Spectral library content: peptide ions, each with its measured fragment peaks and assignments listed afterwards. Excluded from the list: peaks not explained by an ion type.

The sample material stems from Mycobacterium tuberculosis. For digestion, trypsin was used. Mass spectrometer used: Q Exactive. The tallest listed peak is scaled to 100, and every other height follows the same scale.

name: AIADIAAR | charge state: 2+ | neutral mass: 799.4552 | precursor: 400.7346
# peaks
1) 157.134 100 a2
2) 175.118 21 y1
3) 185.129 34 b2
4) 229.127 6 y2-NH3
5) 300.159 9 y6-NH3 2+
6) 317.192 11 y3
7) 430.274 35 y4
8) 545.300 18 y5
9) 616.336 73 y6
Match confidence: 99%

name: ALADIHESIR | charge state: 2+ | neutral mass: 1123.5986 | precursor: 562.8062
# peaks
1) 157.134 100 a2
2) 175.118 56 y1
3) 185.129 81 b2
4) 504.284 35 y4
5) 641.332 53 y5
6) 754.436 43 y6
Match confidence: 99%

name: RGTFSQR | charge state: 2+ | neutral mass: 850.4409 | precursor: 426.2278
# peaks
1) 101.071 12 immonium Q
2) 112.088 32 immonium R-NH3
3) 157.108 13 y1-H2O
4) 158.092 21 y1-NH3
5) 175.118 100 y1
6) 286.153 23 y2-NH3
7) 462.248 25 b4
8) 521.285 19 a5
9) 549.287 24 b5
10) 695.346 53 y6
Match confidence: 98%